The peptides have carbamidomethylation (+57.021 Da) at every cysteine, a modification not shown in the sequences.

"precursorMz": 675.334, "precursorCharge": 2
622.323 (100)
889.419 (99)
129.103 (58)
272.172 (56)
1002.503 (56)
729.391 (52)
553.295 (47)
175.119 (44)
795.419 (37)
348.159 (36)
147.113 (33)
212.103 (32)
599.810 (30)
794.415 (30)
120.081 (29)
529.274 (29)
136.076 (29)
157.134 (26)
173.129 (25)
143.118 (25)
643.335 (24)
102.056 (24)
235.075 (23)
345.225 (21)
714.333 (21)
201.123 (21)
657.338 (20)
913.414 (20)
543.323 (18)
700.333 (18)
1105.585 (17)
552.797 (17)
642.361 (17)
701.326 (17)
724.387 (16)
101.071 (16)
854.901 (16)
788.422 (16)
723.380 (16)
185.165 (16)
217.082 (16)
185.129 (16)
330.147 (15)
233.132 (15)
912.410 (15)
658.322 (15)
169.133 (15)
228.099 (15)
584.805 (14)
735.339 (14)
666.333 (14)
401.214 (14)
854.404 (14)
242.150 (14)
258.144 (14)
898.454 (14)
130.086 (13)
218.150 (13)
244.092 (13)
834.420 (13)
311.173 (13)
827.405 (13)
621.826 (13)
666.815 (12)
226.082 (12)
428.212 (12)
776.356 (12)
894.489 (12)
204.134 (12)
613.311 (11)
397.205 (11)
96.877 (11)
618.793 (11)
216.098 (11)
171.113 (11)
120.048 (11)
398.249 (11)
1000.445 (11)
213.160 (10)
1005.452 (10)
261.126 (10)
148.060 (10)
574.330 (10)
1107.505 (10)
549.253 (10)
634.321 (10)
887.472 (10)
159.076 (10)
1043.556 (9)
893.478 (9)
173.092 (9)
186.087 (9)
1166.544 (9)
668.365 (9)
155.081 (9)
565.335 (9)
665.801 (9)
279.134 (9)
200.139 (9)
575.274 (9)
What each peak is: [(175.119, "y1"), (272.172, "y2"), (401.214, "y3"), (529.274, "y4"), (642.361, "y5"), (729.391, "y6"), (889.419, "y7"), (1002.503, "y8"), (575.274, "y9++"), (618.793, "y10++"), (201.123, "b2"), (348.159, "b3"), (330.147, "b3-H2O"), (173.129, "a2"), (643.335, "prec-CH4SO++"), (666.815, "prec-NH3++"), (101.071, "imm. Q"), (102.056, "imm. E")]
Peptide call: LSM[Oxidation]ICSIQEPR
How sure: almost certain, 99%
Could also be: none
Intensity explained: 29%
Cleavages seen: 10 of 10
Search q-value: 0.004
Measured neutral mass: 1348.653 Da
Order taken from the database: none

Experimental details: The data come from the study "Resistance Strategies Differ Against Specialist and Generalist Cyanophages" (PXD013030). Recorded for this sample: organism: Synechococcus; treatment: cyanophage infection. For digestion, trypsin was used. The instrument in this experiment was Q Exactive; ions were fragmented by HCD.